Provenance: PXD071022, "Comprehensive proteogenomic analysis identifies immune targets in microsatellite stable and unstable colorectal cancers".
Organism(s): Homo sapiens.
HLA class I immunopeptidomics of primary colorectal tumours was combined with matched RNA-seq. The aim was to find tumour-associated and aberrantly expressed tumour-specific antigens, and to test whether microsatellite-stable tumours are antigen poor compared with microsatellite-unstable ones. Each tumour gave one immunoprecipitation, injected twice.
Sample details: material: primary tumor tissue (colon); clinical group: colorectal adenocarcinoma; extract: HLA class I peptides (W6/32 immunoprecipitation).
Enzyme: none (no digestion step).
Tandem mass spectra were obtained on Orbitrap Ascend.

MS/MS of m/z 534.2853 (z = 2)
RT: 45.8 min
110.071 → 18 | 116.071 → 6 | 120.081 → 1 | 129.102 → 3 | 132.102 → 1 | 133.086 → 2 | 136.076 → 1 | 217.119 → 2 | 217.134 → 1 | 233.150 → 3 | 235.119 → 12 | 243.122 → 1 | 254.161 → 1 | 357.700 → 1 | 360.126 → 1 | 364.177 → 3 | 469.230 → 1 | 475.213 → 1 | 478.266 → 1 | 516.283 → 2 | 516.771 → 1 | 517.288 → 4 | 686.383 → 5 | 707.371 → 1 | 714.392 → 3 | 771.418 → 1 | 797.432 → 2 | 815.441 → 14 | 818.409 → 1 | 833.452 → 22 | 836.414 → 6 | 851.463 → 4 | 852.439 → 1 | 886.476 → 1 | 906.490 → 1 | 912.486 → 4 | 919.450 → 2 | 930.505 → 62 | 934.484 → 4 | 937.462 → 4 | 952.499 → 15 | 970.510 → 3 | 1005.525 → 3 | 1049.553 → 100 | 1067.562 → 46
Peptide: HPFERIATP 99%
Formula: C49H74N14O13 | Share of listed intensity explained: 58% | Backbone bonds with an ion: 5 of 8 | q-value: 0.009 | From protein: Clustered mitochondria protein homolog (CLUH, O75153) | Protein positions: 308-316 | Protein's organism: Homo sapiens | Measured neutral mass: 1066.556 Da
Fragment ions: {"y8": 930.505, "p": 1067.562, "y7": 833.452, "immonium H": 110.071, "b8": 952.499, "y7-H2O": 815.441, "b2": 235.119, "y1": 116.071, "y6": 686.383, "b8-H2O": 934.484, "y8-H2O": 912.486, "b3-H2O": 364.177, "int(PFERIA)": 714.392, "y2": 217.119, "immonium F": 120.081}